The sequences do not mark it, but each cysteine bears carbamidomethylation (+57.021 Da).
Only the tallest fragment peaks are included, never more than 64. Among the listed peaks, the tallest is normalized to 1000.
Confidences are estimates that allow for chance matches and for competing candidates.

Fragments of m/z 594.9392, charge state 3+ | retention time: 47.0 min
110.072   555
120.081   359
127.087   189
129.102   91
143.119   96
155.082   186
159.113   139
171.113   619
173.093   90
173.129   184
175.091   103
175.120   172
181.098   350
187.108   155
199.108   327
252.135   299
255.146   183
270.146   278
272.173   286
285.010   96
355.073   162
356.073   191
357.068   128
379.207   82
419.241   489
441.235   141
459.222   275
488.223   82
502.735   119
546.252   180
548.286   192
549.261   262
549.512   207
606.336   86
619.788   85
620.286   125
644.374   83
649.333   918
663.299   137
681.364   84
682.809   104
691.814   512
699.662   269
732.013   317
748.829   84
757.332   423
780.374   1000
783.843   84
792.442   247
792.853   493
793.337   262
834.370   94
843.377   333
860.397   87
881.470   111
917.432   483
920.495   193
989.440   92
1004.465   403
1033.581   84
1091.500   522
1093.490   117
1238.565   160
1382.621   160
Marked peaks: 175.12 y1; 272.17 y2; 419.24 y3; 548.29 y4; 649.33 y5; 780.37 y6; 917.43 y7; 459.22 y7 2+; 1004.47 y8; 502.74 y8 2+; 1091.50 y9; 546.25 y9 2+; 1238.57 y10; 619.79 y10 2+; 663.30 y11 2+; 1382.62 y12; 691.81 y12 2+; 757.33 y13 2+; 792.85 y14 2+; 843.38 y15 2+; 199.11 b2; 270.15 b3; 255.15 y2-NH3; 682.81 y12-H2O 2+; 783.84 y14-H2O 2+; 834.37 y15-H2O 2+; 181.10 b2-H2O; 252.14 b3-H2O; 171.11 a2; 155.08 int TA-H2O; 173.09 int TA; 110.07 H immonium; 120.08 F immonium; 620.29 y10 2+ 13C
Proposed peptide: PTAMGSFSSHMTEFPR
Match probability: 0.99
Modifications: none
Molecular formula: C77H115N21O24S2
Mass error: +5.2 ppm
Cleavages seen: 15 of 15
From protein: Basic helix-loop-helix ARNT-like protein 2 (BMAL2, Q8WYA1)
Taxon: Homo sapiens
Order taken from the database: none

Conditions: Sample organism: Homo sapiens. Enzymatic digestion was performed using trypsin. Fragmentation technique: HCD.